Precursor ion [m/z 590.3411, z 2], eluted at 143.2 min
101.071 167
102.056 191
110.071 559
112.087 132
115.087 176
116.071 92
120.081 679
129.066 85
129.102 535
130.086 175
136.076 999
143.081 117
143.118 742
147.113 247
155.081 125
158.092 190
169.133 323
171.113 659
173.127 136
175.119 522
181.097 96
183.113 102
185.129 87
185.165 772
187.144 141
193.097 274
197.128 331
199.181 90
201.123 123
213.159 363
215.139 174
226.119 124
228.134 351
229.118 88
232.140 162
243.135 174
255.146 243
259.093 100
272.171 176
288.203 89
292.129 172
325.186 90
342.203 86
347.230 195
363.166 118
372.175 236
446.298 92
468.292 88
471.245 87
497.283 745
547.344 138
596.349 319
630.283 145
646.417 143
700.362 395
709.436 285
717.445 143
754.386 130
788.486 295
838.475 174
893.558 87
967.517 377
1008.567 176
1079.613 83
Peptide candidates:
- VLEELVPQPR, probability 99%
Chemical formula: C53H90N14O16
Calculated monoisotopic mass: 1178.6659 Da
Precursor mass error: +1.5 ppm
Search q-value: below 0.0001
Organism: Bordetella bronchiseptica
Precursor neutral mass: 1178.668 Da
Order not shown by the fragments: V1-L2, P7-Q8
Peak labels:
101.071  Imm-Q
102.056  Imm-E
112.087  Imm-R-NH3
158.092  y1-NH3
175.119  y1
185.165  a2
213.159  b2
255.146  y2-NH3
272.171  y2
325.186  internal VPQ
342.203  b3
372.175  internal LEE
471.245  b4
497.283  y4
596.349  y5
709.436  y6
838.475  y7
967.517  y8

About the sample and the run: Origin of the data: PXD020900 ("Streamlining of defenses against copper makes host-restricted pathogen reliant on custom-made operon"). The sample was prepared from Bordetella bronchiseptica. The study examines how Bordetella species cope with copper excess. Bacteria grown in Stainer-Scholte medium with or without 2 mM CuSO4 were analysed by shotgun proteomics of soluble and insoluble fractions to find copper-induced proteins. The sample: material: cells; medium: Stainer-Scholte medium. The proteins were cleaved with trypsin. Analysis was carried out on Q Exactive.